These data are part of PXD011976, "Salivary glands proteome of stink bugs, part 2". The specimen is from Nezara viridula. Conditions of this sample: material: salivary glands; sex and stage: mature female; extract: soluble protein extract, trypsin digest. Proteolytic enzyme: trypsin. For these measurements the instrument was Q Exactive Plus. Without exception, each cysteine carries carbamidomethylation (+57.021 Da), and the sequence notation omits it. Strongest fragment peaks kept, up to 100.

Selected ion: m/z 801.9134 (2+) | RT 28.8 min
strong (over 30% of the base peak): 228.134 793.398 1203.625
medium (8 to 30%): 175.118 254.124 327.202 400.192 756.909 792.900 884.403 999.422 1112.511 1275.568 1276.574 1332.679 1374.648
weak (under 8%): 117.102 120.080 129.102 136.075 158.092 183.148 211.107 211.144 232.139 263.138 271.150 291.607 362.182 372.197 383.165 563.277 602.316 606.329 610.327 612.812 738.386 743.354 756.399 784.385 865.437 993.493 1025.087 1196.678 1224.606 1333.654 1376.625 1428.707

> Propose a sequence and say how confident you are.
{"NREPIQCVQVFGR": "99%"}

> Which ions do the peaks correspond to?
[(175.118, "y1"), (232.139, "y2"), (606.329, "y5"), (865.437, "y7"), (993.493, "y8"), (1203.625, "y10"), (602.316, "y10²⁺"), (1332.679, "y11"), (271.150, "b2"), (400.192, "b3"), (610.327, "b5"), (738.386, "b6"), (563.277, "b9²⁺"), (1224.606, "b10"), (612.812, "b10²⁺"), (1428.707, "b12"), (158.092, "y1-NH3"), (362.182, "y3-NH3"), (254.124, "b2-NH3"), (383.165, "b3-NH3"), (372.197, "a3"), (792.900, "precursor-H2O²⁺"), (793.398, "precursor-NH3²⁺"), (183.148, "int(PI-CO)"), (211.144, "int(PI)"), (228.134, "int(VQ)"), (327.202, "int(VQV)"), (120.080, "imm F")]